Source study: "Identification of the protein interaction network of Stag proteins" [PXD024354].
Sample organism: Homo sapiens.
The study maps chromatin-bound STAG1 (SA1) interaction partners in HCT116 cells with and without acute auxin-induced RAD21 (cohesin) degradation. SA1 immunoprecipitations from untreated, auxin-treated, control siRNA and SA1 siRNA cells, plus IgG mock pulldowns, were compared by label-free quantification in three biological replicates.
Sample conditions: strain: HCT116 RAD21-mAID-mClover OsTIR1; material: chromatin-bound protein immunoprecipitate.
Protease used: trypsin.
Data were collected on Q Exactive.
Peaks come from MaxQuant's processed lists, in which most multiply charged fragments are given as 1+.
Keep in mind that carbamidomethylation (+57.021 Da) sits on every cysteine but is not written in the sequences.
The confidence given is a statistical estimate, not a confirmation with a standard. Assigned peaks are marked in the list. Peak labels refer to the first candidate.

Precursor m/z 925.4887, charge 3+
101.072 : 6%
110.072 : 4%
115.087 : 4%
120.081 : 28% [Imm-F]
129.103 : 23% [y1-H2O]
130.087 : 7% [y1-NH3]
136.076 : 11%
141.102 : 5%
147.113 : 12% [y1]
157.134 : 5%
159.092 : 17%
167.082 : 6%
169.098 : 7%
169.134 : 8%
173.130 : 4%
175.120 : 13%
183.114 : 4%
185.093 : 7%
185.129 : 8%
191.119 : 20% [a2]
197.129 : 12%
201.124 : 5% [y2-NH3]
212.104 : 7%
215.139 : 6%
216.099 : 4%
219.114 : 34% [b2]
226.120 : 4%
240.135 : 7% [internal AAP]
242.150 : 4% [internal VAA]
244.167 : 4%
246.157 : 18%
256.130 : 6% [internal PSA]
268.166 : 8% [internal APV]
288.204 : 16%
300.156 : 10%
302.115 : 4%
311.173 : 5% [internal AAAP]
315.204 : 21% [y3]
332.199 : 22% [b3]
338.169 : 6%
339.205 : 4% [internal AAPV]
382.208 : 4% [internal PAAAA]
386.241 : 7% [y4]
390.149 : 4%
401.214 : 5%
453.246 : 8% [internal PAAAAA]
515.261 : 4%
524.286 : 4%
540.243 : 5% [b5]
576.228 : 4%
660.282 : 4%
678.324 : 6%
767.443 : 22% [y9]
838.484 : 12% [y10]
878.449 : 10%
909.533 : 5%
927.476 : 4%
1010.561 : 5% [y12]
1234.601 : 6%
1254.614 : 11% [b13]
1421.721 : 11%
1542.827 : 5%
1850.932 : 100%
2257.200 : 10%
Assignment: AFLADPSAFVAAAPVAAATTAAPAAAAAPAK with a sodium ion in place of a proton (+21.982 Da) (unlocalised) (tentative)
Neutral mass: 2773.444 Da